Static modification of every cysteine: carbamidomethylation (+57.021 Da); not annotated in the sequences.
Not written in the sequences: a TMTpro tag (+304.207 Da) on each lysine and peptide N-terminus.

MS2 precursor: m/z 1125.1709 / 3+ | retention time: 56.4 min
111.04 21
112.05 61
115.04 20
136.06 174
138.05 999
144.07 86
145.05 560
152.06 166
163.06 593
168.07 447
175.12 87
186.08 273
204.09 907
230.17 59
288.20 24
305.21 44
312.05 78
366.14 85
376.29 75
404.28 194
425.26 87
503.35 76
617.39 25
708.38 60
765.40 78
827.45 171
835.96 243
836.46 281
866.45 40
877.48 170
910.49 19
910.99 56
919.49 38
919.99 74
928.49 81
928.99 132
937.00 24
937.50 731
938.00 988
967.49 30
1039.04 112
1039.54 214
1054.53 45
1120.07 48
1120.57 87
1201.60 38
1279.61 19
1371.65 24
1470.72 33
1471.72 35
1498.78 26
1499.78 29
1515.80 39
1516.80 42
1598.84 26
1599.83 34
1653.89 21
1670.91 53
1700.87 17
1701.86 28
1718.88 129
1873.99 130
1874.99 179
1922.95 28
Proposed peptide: VVN(+1702.58)STTGPGEHLR (fairly confident)
Elemental formula: C129[13C]7H226N22[15N]2O73
Calculated monoisotopic mass: 3372.4886 Da
Error: +0.7 ppm
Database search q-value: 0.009
Protein match: Thrombospondin-1 (THBS1, P07996)
Protein positions: 1065-1077
Taxon: Homo sapiens
Assigned peaks: y1 (175.12) | y2 (288.20) | y3 (425.26) | y6 (708.38) | y7 (765.40) | y8 (866.45) | y9 (967.49) | y10 (1054.53) | b1 (404.28) | b2 (503.35) | b3 (617.39) | a1 (376.29) | HexNAc fragment (138.05) | HexNAc fragment (144.07) | HexNAc-2H2O (168.07) | HexNAc-H2O (186.08) | HexNAc (204.09) | HexHexNAc (366.14) | Y0^2+ (835.96) | Y1^2+ (937.50) | Y2^2+ (1039.04) | Y3^2+ (1120.07) | Y0 (1670.91) | Y1 (1873.99) | cleaved tag (305.21) | Y0^2+ isotope (836.46) | Y1^2+ isotope (938.00) | Y2^2+ isotope (1039.54) | Y3^2+ isotope (1120.57) | Y1 isotope (1874.99)

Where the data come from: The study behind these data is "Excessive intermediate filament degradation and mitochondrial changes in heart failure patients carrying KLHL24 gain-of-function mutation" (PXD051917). This sample is of Homo sapiens origin. enzyme=trypsin. The instrument in this experiment was Orbitrap Exploris 480; ions were fragmented by HCD.